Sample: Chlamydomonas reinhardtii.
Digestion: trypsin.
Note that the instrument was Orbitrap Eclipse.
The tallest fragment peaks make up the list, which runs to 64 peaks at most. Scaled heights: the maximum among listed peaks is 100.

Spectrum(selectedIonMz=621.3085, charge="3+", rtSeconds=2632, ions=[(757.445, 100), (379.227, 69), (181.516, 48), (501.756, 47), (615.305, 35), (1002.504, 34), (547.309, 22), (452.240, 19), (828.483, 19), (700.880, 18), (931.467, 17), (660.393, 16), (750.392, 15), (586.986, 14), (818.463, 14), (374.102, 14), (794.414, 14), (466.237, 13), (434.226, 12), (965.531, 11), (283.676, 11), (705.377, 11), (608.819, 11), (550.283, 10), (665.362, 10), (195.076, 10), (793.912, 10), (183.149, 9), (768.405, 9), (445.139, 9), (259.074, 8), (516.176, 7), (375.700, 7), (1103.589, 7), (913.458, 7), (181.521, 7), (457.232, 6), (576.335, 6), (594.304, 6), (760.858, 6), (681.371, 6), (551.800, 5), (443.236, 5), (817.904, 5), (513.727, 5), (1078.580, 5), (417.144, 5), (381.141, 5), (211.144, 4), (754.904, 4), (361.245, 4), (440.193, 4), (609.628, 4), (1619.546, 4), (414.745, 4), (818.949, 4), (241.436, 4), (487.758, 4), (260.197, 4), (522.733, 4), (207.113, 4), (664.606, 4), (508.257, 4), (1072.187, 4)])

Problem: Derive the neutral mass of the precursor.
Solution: The m/z less the proton mass (1.00728), all multiplied by 3, is 1860.904 Da.

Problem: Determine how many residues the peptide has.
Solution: Residues: 17.

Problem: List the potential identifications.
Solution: QM[+15.9949]DAAINHFIESGATLK
Chance of being right: 99%

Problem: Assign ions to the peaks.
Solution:
* 615.305 = precursor-H2O+++
* 700.880 = y13++
* 818.463 = y8
* 374.102 = b3-NH3
* 794.414 = y15++ isotope
* 965.531 = y9
* 705.377 = y7
* 608.819 = y11++
* 665.362 = y12++
* 793.912 = y15++
* 445.139 = b4-NH3
* 259.074 = b2-NH3
* 516.176 = b5-NH3
* 576.335 = y6
* 551.800 = y10++
* 513.727 = b9-H2O++
* 361.245 = y3
* 440.193 = b8-H2O++
* 260.197 = y2
* 522.733 = b9++

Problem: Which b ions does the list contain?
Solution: b9.

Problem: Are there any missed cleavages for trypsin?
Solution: Zero missed sites.

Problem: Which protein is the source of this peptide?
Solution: Intraflagellar transport protein 172 (IFT172, Q5DM57), residues 873 to 889.

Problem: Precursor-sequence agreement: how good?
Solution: The error is -0.2 ppm relative to the theoretical m/z of 621.3086.